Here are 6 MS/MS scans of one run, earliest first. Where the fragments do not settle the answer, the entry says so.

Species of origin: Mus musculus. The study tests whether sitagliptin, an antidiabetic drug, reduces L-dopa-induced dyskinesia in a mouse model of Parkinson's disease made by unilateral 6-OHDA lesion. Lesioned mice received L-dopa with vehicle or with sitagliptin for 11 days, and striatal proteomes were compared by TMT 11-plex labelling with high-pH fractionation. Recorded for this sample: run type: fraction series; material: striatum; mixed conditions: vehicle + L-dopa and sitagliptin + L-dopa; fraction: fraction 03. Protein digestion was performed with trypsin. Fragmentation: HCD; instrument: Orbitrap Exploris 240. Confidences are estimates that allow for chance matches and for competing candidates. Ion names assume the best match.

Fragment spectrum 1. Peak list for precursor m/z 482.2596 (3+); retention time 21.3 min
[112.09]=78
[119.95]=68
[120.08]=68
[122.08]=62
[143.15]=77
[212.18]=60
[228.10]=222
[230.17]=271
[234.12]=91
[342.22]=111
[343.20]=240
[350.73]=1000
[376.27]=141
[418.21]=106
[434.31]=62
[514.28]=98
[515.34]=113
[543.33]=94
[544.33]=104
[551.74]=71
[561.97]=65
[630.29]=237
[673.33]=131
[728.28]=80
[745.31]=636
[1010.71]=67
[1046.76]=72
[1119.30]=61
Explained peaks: 376.27 (y1), 350.73 (y4++), 514.28 (y7++), 418.21 (b3), 630.29 (b5), 745.31 (b6), 515.34 (y2-NH3), 342.22 (y4-NH3++), 728.28 (b6-NH3), 234.12 (a2), 112.09 (R-NH3 immonium), 120.08 (F immonium), 230.17 (intact tag)
Likeliest peptide: NFRPDDPARK(tmt)
P(correct): 80%
Other contenders: another sequence or form 20%

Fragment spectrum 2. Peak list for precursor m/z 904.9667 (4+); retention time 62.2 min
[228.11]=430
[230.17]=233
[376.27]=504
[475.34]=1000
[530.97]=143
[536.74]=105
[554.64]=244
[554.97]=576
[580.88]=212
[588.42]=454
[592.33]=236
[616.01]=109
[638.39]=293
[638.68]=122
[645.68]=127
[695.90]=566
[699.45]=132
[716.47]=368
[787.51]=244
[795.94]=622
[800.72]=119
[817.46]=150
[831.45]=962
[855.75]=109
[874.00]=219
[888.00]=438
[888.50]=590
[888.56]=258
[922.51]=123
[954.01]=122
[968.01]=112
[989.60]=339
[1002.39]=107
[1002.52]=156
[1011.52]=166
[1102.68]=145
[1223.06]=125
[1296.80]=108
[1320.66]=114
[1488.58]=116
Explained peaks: 376.27 (y1), 475.34 (y2), 588.42 (y3), 716.47 (y4), 787.51 (y5), 888.56 (y6), 989.60 (y7), 1102.68 (y8), 580.88 (b4++), 638.39 (b5++), 695.90 (b6++), 795.94 (b8++), 530.97 (b8+++), 831.45 (b9++), 554.64 (b9+++), 888.00 (b10++), 592.33 (b10+++), 968.01 (b11++), 645.68 (b11+++), 1011.52 (b12++), 699.45 (y4-NH3), 1002.52 (b12-H2O++), 230.17 (intact tag), 888.50 (b10++ isotope)
Likeliest peptide: (tmt)-K(tmt)K(tmt)TDDDAEAIC(cam)SM(ox)C(cam)N(deam)ALTTAQIVK(tmt)
P(correct): 75%
Other contenders: (tmt)-K(tmt)K(tmt)TDDDAEAIC(cam)SM(ox)C(cam)NALTTAQIVK(tmt) selected as M+1 15%
Either deamidation, or the instrument picked a heavier isotope.

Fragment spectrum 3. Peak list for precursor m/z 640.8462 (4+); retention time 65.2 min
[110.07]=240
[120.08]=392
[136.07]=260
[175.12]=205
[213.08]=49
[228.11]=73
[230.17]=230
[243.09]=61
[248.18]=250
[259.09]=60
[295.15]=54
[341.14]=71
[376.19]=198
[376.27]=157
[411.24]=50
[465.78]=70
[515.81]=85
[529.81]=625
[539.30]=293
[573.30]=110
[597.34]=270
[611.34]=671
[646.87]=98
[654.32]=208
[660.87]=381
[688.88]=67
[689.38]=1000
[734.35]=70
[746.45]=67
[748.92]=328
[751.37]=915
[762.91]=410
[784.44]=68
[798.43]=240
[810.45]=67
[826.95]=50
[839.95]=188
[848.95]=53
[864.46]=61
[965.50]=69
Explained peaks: 175.12 (y1), 411.24 (y3), 539.30 (y4), 654.32 (y5), 751.37 (y6), 376.19 (y6++), 864.46 (y7), 965.50 (y8), 573.30 (b3), 465.78 (b4++), 529.81 (b5++), 611.34 (b6++), 660.87 (b7++), 689.38 (b8++), 762.91 (b9++), 798.43 (b10++), 848.95 (b11++), 295.15 (y2-NH3), 734.35 (y6-NH3), 839.95 (b11-H2O++), 213.08 (internal PN(deam)), 341.14 (internal PN(deam)Q), 110.07 (H immonium), 120.08 (F immonium), 136.07 (Y immonium), 230.17 (intact tag)
Likeliest peptide: (tmt)-DIDK(tmt)QYVGFATLPN(deam)QVHR
P(correct): 95%

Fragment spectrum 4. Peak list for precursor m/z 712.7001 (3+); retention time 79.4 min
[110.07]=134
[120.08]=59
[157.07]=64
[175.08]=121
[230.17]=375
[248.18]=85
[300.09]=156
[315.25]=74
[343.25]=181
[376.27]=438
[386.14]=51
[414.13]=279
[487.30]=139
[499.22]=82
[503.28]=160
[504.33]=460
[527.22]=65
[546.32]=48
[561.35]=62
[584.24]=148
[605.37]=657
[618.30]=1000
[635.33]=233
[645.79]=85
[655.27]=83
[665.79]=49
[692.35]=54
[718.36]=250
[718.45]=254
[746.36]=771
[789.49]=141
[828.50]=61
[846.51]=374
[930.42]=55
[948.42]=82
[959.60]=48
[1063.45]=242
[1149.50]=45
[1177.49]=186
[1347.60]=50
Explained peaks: 376.27 (y1), 504.33 (y2), 605.37 (y3), 718.45 (y4), 789.49 (y5), 846.51 (y6), 959.60 (y7), 343.25 (b1), 503.28 (b2), 618.30 (b3), 746.36 (b4), 948.42 (b5), 1063.45 (b6), 1177.49 (b7), 1347.60 (b9), 487.30 (y2-NH3), 828.50 (y6-H2O), 930.42 (b5-H2O), 315.25 (a1), 718.36 (a4), 1149.50 (a7), 230.17 (intact tag)
Likeliest peptide: (tmt)-IC(cam)DQW(ox)DNLGALTQK(tmt)
P(correct): 75%
Other contenders: another sequence or form 25%

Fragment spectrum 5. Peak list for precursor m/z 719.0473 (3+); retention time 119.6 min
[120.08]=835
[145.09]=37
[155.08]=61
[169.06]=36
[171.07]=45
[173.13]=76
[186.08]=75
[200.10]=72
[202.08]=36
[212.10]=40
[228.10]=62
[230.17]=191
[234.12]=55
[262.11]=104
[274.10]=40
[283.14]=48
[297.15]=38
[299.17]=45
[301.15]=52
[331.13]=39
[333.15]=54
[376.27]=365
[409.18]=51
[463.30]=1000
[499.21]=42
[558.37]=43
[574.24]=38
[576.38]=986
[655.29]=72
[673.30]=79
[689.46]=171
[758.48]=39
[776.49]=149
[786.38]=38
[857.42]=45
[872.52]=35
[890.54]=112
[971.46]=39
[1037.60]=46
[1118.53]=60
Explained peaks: 376.27 (y1), 463.30 (y2), 576.38 (y3), 689.46 (y4), 776.49 (y5), 890.54 (y6), 1037.60 (y7), 200.10 (b3), 301.15 (b4), 574.24 (b7), 673.30 (b8), 786.38 (b9), 857.42 (b10), 971.46 (b11), 1118.53 (b12), 558.37 (y3-H2O), 758.48 (y5-H2O), 872.52 (y6-H2O), 283.14 (b4-H2O), 499.21 (b6-H2O), 655.29 (b8-H2O), 186.08 (internal AN), 202.08 (internal NS), 234.12 (internal NF-CO), 262.11 (internal NF), 274.10 (internal SEG), 299.17 (internal LAN), 333.15 (internal ANF), 409.18 (internal NFF), 120.08 (F immonium), 230.17 (intact tag)
Likeliest peptide: AGATSEGVLANFFNSLLSK(tmt)
P(correct): 99%

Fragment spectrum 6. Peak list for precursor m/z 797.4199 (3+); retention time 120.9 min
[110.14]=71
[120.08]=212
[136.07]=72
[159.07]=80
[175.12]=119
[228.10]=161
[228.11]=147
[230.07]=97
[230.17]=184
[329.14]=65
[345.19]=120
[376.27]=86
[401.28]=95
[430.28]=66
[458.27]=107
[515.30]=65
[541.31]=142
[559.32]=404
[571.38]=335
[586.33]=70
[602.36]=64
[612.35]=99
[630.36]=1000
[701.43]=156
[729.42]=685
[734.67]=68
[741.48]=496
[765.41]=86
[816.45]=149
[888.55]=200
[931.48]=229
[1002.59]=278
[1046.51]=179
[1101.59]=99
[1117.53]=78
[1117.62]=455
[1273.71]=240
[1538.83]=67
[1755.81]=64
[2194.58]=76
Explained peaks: 175.12 (y1), 401.28 (y3), 571.38 (y5), 741.48 (y7), 888.55 (y8), 1002.59 (y9), 1117.62 (y10), 1273.71 (y12), 345.19 (b1), 458.27 (b2), 559.32 (b3), 630.36 (b4), 729.42 (b5), 816.45 (b6), 931.48 (b7), 1046.51 (b8), 1117.53 (b9), 541.31 (b3-H2O), 612.35 (b4-H2O), 430.28 (a2), 602.36 (a4), 701.43 (a5), 230.07 (internal DN), 329.14 (internal VDN), 120.08 (F immonium), 230.17 (intact tag)
Likeliest peptide: (tmt)-DLTAVSN(deam)N(deam)AGVDNFGLGLLLR
P(correct): 99%